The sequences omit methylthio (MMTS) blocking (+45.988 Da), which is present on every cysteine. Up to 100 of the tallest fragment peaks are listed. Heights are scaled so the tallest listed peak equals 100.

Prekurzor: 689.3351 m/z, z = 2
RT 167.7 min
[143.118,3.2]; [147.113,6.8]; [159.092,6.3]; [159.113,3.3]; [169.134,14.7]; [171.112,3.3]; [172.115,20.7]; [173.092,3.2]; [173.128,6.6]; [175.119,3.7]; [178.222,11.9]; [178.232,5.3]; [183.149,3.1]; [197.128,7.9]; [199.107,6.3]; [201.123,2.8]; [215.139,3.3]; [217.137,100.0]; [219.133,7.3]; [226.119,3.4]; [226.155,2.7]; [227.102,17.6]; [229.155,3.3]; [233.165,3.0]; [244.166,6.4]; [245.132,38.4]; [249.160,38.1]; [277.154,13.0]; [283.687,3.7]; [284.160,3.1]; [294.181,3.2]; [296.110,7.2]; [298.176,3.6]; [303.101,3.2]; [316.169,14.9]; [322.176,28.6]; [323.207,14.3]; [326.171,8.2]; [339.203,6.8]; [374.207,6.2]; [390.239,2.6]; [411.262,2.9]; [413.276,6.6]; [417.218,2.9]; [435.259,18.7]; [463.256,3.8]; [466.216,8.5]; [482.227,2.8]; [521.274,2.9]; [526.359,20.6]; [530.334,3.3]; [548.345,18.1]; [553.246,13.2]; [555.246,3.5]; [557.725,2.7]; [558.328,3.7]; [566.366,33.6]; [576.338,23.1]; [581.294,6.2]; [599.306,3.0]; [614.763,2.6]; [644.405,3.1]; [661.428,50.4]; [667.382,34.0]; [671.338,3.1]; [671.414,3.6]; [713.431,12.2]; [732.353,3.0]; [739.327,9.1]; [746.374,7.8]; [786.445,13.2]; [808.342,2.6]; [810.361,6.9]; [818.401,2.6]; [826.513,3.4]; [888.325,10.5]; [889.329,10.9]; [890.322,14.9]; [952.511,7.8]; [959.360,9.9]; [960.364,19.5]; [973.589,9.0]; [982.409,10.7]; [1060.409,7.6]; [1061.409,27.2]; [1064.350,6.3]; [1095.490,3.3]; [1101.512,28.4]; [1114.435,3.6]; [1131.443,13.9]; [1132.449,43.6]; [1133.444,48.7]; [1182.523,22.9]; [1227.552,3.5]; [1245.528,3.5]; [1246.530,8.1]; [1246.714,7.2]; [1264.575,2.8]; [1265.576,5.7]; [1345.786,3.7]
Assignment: IYCDAVPYLFK [highly likely]
Molecular formula: C66H96N12O16S2; Monoisotopic mass: 1376.6509 Da; Share of listed intensity explained: 12%; Taxon: Mus musculus
Fragment assignments: {"y1": 147.11, "a2": 249.16, "b2": 277.15, "y2": 294.18, "y3-NH3": 390.24, "y5": 667.38, "b7": 808.34, "y8": 952.51, "y9": 1101.51, "y10": 1264.58}
Probably mixed in: MLATACWSGLCK, 2+, precursor 688.29. Ions: b2 245.13, y2 296.11, b3 316.17, b4 417.22, y4 466.22, y5 553.25, y6 739.33, y7 888.33, y8 959.36, y9 1060.41, y10 1131.44

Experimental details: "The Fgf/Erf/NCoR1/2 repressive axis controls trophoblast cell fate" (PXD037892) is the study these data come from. Sample from Mus musculus. Recorded for this sample: strain: TSGFP trophoblast stem cell line; material: trophoblast stem cells; genotype: Tbl1x-3xFlag overexpression; treatment: PD0325901; dose: 3 µM; extract: anti-FLAG co-immunoprecipitation of nuclear extract, on-bead digest; method: Orbitrap Fusion Lumos. Protease: trypsin. For these spectra the fragmentation method was HCD.